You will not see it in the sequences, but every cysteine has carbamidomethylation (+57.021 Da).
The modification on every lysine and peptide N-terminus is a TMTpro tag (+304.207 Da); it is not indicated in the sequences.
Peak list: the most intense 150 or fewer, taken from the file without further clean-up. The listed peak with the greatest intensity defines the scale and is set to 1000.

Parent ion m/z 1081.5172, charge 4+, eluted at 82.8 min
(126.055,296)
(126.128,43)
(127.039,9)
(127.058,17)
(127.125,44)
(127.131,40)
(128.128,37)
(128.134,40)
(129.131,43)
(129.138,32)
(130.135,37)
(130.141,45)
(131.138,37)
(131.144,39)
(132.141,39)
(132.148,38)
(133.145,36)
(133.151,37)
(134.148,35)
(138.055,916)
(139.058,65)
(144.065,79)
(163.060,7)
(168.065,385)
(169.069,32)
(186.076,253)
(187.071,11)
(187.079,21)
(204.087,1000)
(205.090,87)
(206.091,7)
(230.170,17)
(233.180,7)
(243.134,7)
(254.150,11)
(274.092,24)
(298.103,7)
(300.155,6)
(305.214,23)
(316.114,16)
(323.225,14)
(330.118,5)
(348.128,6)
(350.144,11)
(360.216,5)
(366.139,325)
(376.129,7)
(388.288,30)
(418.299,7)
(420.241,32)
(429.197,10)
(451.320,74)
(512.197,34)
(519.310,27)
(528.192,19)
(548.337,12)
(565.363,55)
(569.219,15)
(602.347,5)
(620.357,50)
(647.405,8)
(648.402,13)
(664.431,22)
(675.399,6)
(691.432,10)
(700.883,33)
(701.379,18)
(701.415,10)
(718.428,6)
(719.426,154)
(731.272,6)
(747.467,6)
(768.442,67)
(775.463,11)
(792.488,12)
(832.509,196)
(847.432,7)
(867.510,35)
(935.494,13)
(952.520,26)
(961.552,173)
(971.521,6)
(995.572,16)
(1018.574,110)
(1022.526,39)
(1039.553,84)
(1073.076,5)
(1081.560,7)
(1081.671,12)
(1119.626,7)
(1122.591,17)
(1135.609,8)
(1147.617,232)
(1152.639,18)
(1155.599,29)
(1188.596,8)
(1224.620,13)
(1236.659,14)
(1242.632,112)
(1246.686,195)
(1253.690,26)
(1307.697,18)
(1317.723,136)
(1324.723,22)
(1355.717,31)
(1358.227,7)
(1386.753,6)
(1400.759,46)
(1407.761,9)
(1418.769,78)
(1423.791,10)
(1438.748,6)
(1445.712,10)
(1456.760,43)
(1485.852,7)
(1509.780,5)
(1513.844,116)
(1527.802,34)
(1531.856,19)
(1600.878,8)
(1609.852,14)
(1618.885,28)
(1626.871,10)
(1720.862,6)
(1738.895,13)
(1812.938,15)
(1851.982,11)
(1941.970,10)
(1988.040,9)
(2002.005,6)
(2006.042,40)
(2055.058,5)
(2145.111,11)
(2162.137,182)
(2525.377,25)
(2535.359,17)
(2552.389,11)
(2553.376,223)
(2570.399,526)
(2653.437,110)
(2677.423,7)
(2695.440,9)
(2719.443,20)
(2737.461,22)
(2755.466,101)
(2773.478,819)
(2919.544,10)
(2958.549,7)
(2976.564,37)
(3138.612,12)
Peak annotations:
y1: 451.320
y2: 565.363
y3: 664.431
y4: 792.488
y5: 952.520
y6: 1039.553
y7: 1152.639
y8: 1253.690
y9: 1324.723
y12: 1609.852
y13: 1738.895
y14: 1851.982
b1: 420.241
b2: 519.310
b3: 620.357
b4: 719.426
b5: 832.509
b6: 961.552
b7: 1018.574
b8: 1147.617
b9: 1246.686
b10: 1317.723
b11: 1418.769
b12: 1531.856
b13: 1618.885
b16: 2006.042
y2-NH3: 548.337
y4-NH3: 775.463
y5-NH3: 935.494
y6-NH3: 1022.526
y8-NH3: 1236.659
y9-NH3: 1307.697
b4-H2O: 701.415
b11-H2O: 1400.759
b12-H2O: 1513.844
a4: 691.432
a8: 1119.626
HexNAc fragment oxonium: 138.055
HexNAc fragment oxonium: 144.065
HexNAc-2H2O oxonium: 168.065
HexNAc-H2O oxonium: 186.076
HexNAc oxonium: 204.087
HexHexNAc oxonium: 366.139
HexHexNAcFuc oxonium: 512.197
Hex2HexNAc oxonium: 528.192
Y0: 2570.399
Y1: 2773.478
Y2: 2976.564
Y3: 3138.612
int(EG): 187.071
int(IE): 243.134
int(EGE-H2O): 298.103
int(IEG): 300.155
int(EGE): 316.114
int(SCQ): 376.129
int(IEGE): 429.197
intact tag: 305.214
tag reporter: 126.128
tag reporter: 127.125
tag reporter: 127.131
tag reporter: 128.128
tag reporter: 128.134
tag reporter: 129.131
tag reporter: 129.138
tag reporter: 130.135
tag reporter: 130.141
tag reporter: 131.138
tag reporter: 131.144
tag reporter: 132.141
tag reporter: 132.148
tag reporter: 133.145
tag reporter: 133.151
tag reporter: 134.148
HexNAc fragment oxonium isotope: 139.058
HexNAc-2H2O oxonium isotope: 169.069
HexNAc-H2O oxonium isotope: 187.079
HexNAc oxonium isotope: 205.090
HexNAc oxonium 2nd isotope: 206.091
Rank 1: DVTVIEGEVATISCQVNK, glycosylated (about 1753 Da of glycan, composition uncertain) (0.90)
Measured neutral mass: 4322.040 Da

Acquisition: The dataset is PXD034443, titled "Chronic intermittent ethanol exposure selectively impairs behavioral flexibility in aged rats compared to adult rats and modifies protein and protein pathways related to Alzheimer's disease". The sample was prepared from Rattus norvegicus. Recorded for this sample: material: hippocampus; time: young adult (8 weeks old at start); tmt mix: ethanol gavage and water gavage rats; fraction: 19. Enzyme used for proteolysis: trypsin. Instrument for these spectra: Q Exactive HF.